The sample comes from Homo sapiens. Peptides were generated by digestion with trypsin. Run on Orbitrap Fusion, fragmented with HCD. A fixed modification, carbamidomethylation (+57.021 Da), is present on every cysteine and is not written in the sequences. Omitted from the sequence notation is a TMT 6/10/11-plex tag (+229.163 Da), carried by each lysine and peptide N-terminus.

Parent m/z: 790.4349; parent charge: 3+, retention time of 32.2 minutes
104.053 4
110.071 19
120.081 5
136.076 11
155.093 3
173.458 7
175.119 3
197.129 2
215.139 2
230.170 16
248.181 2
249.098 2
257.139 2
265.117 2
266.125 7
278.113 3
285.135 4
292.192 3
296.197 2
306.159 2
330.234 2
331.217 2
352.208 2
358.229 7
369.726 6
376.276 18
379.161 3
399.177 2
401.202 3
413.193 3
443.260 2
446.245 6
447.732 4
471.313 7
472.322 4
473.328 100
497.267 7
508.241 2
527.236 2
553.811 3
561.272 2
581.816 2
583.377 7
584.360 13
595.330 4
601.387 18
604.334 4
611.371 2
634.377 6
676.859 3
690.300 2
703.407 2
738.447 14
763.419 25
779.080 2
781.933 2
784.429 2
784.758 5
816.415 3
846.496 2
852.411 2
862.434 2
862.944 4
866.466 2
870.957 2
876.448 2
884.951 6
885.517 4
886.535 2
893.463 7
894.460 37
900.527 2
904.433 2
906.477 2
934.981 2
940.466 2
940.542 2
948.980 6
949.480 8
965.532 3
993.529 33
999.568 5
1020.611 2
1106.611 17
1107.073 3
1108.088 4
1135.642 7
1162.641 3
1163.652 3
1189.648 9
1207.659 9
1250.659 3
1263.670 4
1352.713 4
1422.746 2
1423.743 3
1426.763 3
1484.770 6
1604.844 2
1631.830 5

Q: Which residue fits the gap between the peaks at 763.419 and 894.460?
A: The spacing of 131.041 matches methionine (M), whose residue mass is 131.040.

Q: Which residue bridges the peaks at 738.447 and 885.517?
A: A difference of 147.070 is observed; it matches phenylalanine (F), residue mass 147.068.

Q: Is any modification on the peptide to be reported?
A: No, none.

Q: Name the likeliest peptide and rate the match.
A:
  QLYEMVLTYNFHQPK: 90%

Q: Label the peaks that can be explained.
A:
473.33: y2+
894.46: b5+
993.53: b6+
763.42: b4+
110.07: Imm-H
376.28: y1+
601.39: y3+
1106.61: b7+
230.17: cleaved tag
738.45: y4+
584.36: y3-NH3+
136.08: Imm-Y
1207.66: b8+
1189.65: b8-H2O+
949.48: b13++ 13C
266.13: internal HQ
583.38: y3-H2O+
358.23: b1+
471.31: b2+
884.95: b12++
948.98: b13++
369.73: y4++
634.38: b3+
1484.77: b10+
784.76: p-NH3+++
1631.83: b11+
120.08: Imm-F
885.52: y5+
104.05: Imm-M
1263.67: y8+
1352.71: b9-H2O+
285.14: internal FH
413.19: internal FHQ
278.11: internal YN
965.53: a6+
379.16: internal TYN
215.14: internal LT
330.23: a1+
265.12: internal TY
866.47: a5+
443.26: y5++
876.45: b5-H2O+
940.47: b13-NH3++
527.24: internal NFHQ
197.13: internal LT-H2O
257.14: internal FH-CO
784.43: p-H2O+++
399.18: internal NFH
581.82: y7++